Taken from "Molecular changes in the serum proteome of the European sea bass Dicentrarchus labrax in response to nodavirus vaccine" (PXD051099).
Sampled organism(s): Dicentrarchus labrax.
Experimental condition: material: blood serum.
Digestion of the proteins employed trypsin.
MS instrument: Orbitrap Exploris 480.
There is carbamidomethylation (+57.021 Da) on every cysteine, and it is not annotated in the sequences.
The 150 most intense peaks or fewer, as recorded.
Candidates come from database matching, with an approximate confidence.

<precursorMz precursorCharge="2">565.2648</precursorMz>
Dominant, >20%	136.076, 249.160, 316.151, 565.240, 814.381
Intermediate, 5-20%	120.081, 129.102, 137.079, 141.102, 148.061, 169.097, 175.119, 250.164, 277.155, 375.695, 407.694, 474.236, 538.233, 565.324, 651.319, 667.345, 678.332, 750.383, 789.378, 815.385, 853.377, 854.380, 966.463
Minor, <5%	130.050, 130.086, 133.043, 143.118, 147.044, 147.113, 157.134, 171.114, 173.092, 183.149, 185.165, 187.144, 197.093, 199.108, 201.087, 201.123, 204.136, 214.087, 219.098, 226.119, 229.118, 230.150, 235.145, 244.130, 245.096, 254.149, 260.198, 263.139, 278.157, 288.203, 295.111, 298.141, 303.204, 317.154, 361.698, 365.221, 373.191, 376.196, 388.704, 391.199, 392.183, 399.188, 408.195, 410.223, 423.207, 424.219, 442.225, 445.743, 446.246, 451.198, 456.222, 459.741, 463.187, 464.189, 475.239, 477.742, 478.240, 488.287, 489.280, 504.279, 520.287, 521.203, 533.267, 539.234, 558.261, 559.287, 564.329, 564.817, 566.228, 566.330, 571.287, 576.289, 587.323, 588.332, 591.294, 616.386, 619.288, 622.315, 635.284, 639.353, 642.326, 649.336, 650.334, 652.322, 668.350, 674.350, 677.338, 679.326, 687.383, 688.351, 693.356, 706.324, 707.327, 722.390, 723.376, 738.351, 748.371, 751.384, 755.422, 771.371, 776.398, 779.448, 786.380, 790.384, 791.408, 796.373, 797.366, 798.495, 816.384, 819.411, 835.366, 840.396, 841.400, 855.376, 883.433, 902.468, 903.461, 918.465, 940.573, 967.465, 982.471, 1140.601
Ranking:
* YLDKFM(+15.99)PAE [0.99]
Calculated mass: 1128.5161 Da | Matched intensity: 65% | Protein match: Apolipoprotein A-II (apoa2, A0A8C4DAE6) | Organism: Dicentrarchus labrax | Order taken from the database: K4-F5
Fragment annotation: Y immonium (136.076); a2 (249.160); y3 (316.151); b6 (814.381); y7 (853.377); internal PA (169.097); internal DKFM(+15.99) (538.233); y7-CH4SO (789.378); b2 (277.155); y1 (148.061); b6 isotope (815.385); internal PA-CO (141.102); F immonium (120.081); b6-CH4SO (750.383); y7 isotope (854.380); b6^2 (407.694); Y immonium isotope (137.079); b5 (667.345); y8 (966.463); a2 isotope (250.164); y7-CH4SO isotope (790.384); internal FM(+15.99) (295.111); b5-H2O (649.336); y2 (219.098); y4 (463.187); internal DK (244.130); y8-CH4SO (902.468); b6^2 isotope (408.195); b6-CH4SO isotope (751.384); internal DKFM(+15.99) isotope (539.234); y3 isotope (317.154); y1-H2O (130.050); y8 isotope (967.465); y6 (738.351); b3 (392.183); internal M(+15.99)P (245.096); b6 2nd isotope (816.384); y4-CH4SO (399.188); b7^2 (456.222); y7-H2O (835.366); b5-H2O isotope (650.334); b5 isotope (668.350); precursor-CH4SO^2 (533.267); b2 isotope (278.157); internal LD-CO (201.123); y7 2nd isotope (855.376); y3-H2O (298.141); internal LDKF (504.279); internal DKF (391.199); y6-CH4SO (674.350); internal KFM(+15.99) (423.207); b8 (982.471); b6-H2O (796.373); y2-H2O (201.087); a5 (639.353); y4 isotope (464.189); internal LD (229.118)